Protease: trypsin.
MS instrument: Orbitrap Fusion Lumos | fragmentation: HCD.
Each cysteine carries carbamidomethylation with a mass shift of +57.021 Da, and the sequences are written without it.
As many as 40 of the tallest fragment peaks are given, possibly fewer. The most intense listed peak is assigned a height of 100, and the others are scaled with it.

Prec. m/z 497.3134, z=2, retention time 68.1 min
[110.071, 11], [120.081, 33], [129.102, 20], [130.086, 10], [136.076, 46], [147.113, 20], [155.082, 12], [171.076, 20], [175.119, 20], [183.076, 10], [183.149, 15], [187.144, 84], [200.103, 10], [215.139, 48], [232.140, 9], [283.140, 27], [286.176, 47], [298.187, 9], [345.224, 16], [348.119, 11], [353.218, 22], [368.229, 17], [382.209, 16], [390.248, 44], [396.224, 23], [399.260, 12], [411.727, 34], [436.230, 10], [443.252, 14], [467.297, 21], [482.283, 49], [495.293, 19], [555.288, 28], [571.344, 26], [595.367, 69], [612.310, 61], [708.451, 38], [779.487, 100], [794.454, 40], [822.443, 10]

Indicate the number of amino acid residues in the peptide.
It contains 9 residues.

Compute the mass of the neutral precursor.
Taking the proton mass 1.00728 off the m/z and then multiplying by 2 gives 992.612 Da.

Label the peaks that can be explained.
- y1 +R, 175.119
- y2 +G, 232.140
- y3 +L, 345.224
- y4 +H, 482.283
- y5 +L, 595.367
- y5++, 298.187
- y6 +I, 708.451
- y7 +A, 779.487
- y7++, 390.248
- b2 +TL, 215.139
- b3 +A, 286.176
- b4 +I, 399.260
- a2, 187.144
- H immonium, 110.071

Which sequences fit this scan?
TLAILHLGR
Confidence: near certain

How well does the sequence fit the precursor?
The m/z calculates to 497.3138, so the error is -0.9 ppm.

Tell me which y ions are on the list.
y1, y2, y3, y4, y5, y6 and y7.

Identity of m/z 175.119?
m/z 175.119 is y1: the last residue (R), charge 1+.